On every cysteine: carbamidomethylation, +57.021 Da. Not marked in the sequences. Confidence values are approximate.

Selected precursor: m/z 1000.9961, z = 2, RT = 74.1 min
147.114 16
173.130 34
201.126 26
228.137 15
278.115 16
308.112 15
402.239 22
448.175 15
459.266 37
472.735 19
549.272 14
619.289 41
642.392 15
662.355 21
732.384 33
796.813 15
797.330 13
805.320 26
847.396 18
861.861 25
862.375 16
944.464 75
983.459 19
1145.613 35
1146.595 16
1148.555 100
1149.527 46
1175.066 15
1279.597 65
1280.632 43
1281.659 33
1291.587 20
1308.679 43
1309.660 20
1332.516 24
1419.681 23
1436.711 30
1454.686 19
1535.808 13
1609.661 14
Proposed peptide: FCSAVQYGNAQIIECLK (99%)
PTMs: only the fixed ones; Chemical formula: C87H137N23O27S2; Calculated mass: 1999.9496 Da; Backbone bonds with an ion: 8 of 16; From protein: Golgi apparatus protein 1 (GLG1, Q92896); Organism: Homo sapiens; Observed mass: 1999.978 Da; Specificity: one end was not made by the enzyme; Order not fixed by the main ion series: F1-C2, S3-A4, G8-I12, E14-L16
Annotation:
m/z 147.114: y1
m/z 308.112: b2
m/z 448.175: b4-H2O
m/z 549.272: y4
m/z 662.355: y5
m/z 1145.613: y10
m/z 1308.679: y11
m/z 1419.681: y12-NH3
m/z 1436.711: y12
m/z 1535.808: y13

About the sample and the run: The sample derives from Homo sapiens. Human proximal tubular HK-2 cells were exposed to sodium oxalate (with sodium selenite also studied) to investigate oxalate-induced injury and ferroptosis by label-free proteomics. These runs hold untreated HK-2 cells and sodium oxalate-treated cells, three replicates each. The digesting enzyme was trypsin. The mass spectrometer used was Q Exactive, with HCD as the fragmentation method.